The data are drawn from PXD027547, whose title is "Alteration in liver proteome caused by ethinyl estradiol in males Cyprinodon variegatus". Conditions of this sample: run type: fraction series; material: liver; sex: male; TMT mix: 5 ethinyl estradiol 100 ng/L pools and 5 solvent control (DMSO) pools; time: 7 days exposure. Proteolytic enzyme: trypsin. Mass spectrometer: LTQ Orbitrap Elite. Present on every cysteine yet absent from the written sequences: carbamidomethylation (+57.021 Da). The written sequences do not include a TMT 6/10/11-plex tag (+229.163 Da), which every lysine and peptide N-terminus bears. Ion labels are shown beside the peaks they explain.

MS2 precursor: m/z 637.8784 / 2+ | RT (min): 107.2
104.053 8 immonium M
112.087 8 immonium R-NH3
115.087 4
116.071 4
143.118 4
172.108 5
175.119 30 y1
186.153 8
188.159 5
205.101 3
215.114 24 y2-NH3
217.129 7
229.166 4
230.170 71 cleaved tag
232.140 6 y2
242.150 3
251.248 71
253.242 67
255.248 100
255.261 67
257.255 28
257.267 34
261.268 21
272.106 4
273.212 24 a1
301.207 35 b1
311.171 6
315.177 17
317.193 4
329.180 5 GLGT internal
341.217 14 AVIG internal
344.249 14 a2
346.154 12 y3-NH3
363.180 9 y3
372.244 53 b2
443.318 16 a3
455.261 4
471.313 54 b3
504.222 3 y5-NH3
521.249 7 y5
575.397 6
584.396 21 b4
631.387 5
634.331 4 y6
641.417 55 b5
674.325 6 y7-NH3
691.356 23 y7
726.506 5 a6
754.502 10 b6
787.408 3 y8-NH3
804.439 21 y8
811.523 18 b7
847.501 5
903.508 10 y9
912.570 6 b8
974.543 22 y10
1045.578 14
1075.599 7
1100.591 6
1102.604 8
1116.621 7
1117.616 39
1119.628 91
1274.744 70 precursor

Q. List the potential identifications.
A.
- AAVIGLGTMGR [very strong]

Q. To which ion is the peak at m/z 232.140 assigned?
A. The peak at m/z 232.140 is y2: the last 2 residues (GR), charge 1+.

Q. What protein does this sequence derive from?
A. Peroxisomal bifunctional enzyme (A0A3Q2CEX9), residues 314 to 324 (other genes whose proteins hold it: 1).